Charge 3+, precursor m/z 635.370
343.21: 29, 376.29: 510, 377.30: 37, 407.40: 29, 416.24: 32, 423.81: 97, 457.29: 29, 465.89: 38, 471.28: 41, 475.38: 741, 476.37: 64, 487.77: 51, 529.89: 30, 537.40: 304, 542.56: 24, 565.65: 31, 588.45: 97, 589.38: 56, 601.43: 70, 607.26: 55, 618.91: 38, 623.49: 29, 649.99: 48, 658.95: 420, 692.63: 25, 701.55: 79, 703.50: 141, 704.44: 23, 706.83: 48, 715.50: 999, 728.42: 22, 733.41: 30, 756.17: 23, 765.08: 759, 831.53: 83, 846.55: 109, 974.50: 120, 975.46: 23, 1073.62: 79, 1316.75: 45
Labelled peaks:
- 376.29: y1
- 475.38: y2
- 588.45: y3
- 703.50: y4
- 831.53: y5
- 416.24: y5++
- 465.89: y6++
- 529.89: y7++
- 589.38: b3
- 733.41: b5
- 846.55: b6
- 423.81: b6++
- 974.50: b7
- 487.77: b7++
- 1073.62: b8
- 537.40: b8++
- 601.43: b9++
- 1316.75: b10
- 765.08: b12++
- 377.30: y1 iso1
- 704.44: y4 iso1
- 975.46: b7 iso1
Candidates, best first:
- [+229.1629]-MDISGLQVQDIVK[+229.1629] 0.99
Modified residues: a TMT 6/10/11-plex tag on the N-terminus and a TMT 6/10/11-plex tag on K13 | Chemical formula: C78[13C]8H148N18[15N]2O25S | Monoisotopic mass: 1903.0854 Da | Bond coverage: 9 of 12 | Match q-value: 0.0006 | Organism: Homo sapiens | Observed mass: 1903.088 Da | Residues the ladder does not order: M1-I3, S4-G5

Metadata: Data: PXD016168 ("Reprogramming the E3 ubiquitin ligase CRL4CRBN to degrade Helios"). Sample source (organism): Homo sapiens. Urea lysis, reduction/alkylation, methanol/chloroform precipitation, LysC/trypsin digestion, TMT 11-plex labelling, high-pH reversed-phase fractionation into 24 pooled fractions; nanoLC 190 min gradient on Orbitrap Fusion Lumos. The sample: run type: fraction series; strain: Jurkat; material: cells; health: T-cell acute lymphoblastic leukemia cell line; time: 4 hours; tmt channels: vehicle (DMSO) x3, ALV1 1 µM, ALV2 1 µM; fraction: 7. The proteins underwent trypsin digestion. Note that the data were acquired on Orbitrap Fusion Lumos with CID fragmentation. Fragment tolerance: 0.5 m/z.